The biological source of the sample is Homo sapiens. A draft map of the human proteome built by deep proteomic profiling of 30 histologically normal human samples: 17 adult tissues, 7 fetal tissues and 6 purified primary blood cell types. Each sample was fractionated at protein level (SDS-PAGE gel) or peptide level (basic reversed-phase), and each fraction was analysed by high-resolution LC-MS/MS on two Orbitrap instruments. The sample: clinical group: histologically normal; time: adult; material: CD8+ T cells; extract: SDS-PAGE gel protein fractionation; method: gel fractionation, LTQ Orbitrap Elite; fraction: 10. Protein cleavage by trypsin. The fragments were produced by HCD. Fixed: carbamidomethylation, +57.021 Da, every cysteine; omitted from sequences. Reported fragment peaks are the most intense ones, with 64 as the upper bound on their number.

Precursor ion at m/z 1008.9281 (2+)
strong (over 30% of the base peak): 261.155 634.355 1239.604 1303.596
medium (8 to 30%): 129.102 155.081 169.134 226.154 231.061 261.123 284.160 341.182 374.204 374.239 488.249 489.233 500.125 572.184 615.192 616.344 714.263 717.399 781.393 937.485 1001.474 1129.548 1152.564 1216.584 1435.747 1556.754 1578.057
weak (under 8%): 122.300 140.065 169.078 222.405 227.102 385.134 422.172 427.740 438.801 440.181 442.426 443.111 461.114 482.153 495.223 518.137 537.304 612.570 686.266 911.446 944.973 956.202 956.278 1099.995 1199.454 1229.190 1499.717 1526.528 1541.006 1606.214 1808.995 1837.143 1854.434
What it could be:
1) DDDDGPVSSQGYM(ox)PYLNK (near certain)
PTMs: oxidation on M13
Share of listed intensity explained: 66%
Precursor neutral mass: 2015.842 Da
Order not fixed by the main ion series: G11-Y12, N17-K18
Peak labels: 129.102: y1-H2O; 155.081: int. GP; 231.061: b2; 261.123: int. PY; 261.155: y2; 284.160: int. PVS; 341.182: int. GPVS; 374.204: int. PYL; 374.239: y3; 385.134: int. DDGP; 443.111: b4-H2O; 461.114: b4; 488.249: int. PYLN; 500.125: b5-H2O; 518.137: b5; 537.304: y4; 615.192: b6; 634.355: y5; 686.266: a7; 714.263: b7; 781.393: y6; 1001.474: y8; 1129.548: y9; 1152.564: y10-CH4SO; 1216.584: y10; 1239.604: y11-CH4SO; 1303.596: y11; 1499.717: y13; 1556.754: y14